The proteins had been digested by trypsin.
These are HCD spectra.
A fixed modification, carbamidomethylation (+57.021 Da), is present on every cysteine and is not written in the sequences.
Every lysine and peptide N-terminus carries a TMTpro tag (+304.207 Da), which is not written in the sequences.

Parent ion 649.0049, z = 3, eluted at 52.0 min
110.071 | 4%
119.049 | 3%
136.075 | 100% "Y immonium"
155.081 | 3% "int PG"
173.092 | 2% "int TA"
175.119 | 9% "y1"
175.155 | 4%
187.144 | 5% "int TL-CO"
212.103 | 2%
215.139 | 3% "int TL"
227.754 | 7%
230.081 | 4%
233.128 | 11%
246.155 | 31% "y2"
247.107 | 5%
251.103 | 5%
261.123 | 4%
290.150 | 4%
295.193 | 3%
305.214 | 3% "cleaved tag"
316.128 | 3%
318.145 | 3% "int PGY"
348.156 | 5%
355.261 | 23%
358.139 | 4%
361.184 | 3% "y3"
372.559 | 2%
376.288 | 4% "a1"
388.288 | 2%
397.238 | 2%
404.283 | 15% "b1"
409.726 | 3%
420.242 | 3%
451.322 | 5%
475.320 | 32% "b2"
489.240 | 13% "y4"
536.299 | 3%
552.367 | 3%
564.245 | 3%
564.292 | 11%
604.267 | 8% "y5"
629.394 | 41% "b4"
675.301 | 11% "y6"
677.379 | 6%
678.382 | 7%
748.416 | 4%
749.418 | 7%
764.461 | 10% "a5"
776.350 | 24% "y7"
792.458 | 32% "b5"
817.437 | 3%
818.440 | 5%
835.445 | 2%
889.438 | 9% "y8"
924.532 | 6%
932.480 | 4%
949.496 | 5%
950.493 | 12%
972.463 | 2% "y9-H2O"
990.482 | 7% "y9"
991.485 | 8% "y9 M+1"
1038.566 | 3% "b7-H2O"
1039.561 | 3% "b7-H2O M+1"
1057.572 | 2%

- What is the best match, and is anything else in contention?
  VAPGYYTLTADQDAR
Match probability: 0.99